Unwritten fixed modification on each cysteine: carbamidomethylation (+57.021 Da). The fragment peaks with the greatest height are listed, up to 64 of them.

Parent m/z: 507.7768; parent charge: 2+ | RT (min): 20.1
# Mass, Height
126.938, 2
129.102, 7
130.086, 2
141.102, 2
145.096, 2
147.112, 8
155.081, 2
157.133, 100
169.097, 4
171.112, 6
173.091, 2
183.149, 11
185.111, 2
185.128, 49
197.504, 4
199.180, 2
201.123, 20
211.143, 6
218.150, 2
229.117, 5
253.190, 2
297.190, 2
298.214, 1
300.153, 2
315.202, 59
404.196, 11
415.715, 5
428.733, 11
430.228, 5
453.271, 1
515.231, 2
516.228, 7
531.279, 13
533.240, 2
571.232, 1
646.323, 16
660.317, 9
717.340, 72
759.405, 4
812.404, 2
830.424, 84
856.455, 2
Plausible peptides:
1) AILGETDPAK: 0.99
Mods: none
Molecular formula: C44H75N11O16
Calculated mass: 1013.5393 Da
Bonds covered: 8 of 9
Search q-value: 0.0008
Taxon: Stylophora pistillata
Order not fixed by the main ion series: A1-I2
Assigned peaks: 147.112 is y1, 218.150 is y2, 315.202 is y3, 430.228 is y4, 531.279 is y5, 660.317 is y6, 717.340 is y7, 830.424 is y8, 415.715 is y8^2+, 185.128 is b2, 298.214 is b3, 129.102 is y1-H2O, 130.086 is y1-NH3, 201.123 is y2-NH3, 297.190 is y3-H2O, 157.133 is a2, 141.102 is int. PA-CO, 169.097 is int. PA, 171.112 is int. LG, 300.153 is int. LGE

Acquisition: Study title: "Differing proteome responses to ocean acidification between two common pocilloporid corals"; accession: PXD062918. The specimen is from Stylophora pistillata. The sample: material: whole body tissue; treatment: seawater pCO2 ~940 ppm; time: 62 days; medium: seawater at 28 C; method: Q Exactive HF, label-free. Digestion of the proteins employed trypsin. The method of fragmentation was HCD.